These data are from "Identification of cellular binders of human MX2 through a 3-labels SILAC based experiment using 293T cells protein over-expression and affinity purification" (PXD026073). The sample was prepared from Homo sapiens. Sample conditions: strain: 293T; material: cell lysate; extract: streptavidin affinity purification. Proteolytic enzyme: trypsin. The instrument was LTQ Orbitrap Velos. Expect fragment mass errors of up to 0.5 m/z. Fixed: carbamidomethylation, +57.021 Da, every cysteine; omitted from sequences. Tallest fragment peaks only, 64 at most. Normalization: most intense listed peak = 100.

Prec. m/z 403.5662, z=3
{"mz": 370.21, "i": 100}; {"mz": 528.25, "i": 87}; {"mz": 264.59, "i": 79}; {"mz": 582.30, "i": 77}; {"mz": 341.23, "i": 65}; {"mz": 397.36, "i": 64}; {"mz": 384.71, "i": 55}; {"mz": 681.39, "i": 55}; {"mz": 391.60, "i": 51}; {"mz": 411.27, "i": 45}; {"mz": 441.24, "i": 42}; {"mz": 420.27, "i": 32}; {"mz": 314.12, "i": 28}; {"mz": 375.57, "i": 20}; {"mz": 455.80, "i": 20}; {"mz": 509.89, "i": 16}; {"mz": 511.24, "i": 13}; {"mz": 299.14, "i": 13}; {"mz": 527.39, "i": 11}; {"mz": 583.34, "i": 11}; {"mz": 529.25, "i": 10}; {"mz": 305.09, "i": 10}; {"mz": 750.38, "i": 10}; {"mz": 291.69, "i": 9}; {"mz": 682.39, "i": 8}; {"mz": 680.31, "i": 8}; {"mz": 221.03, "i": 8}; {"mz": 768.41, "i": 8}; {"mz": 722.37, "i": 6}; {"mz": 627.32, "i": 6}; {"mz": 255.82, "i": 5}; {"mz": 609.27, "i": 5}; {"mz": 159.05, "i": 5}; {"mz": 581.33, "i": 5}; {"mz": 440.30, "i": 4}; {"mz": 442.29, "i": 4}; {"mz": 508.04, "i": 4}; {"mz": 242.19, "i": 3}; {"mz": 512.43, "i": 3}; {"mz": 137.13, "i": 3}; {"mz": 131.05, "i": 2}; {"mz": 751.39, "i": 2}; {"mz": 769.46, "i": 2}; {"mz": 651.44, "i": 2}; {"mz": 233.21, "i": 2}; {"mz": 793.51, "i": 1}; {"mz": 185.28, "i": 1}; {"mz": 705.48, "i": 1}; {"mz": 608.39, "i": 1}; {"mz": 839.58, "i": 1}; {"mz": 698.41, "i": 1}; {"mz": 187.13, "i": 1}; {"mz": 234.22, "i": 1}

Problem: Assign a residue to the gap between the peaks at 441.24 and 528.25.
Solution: The residue matching the gap of 87.01 is serine (S), residue mass 87.03.

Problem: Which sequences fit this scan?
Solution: K[Label:13C(6)15N(2)]NFIAVSAANR[Label:13C(6)15N(4)]
Estimated probability: 99%

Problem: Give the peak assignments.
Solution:
  299.14 y2
  370.21 y3
  441.24 y4
  221.03 y4++
  528.25 y5
  264.59 y5++
  627.32 y6
  314.12 y6++
  698.41 y7
  511.24 b4
  582.30 b5
  291.69 b5++
  681.39 b6
  341.23 b6++
  768.41 b7
  384.71 b7++
  420.27 b8++
  455.80 b9++
  609.27 y6-H2O
  680.31 y7-H2O
  750.38 b7-H2O
  411.27 b8-H2O++
  442.29 y4 13C
  512.43 b4 13C
  529.25 y5 13C
  583.34 b5 13C
  682.39 b6 13C
  769.46 b7 13C

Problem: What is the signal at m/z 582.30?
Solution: That peak, m/z 582.30, is b5: the first 5 residues (KNFIA), charge 1+.

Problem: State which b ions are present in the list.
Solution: b4, b5, b6, b7, b8 and b9.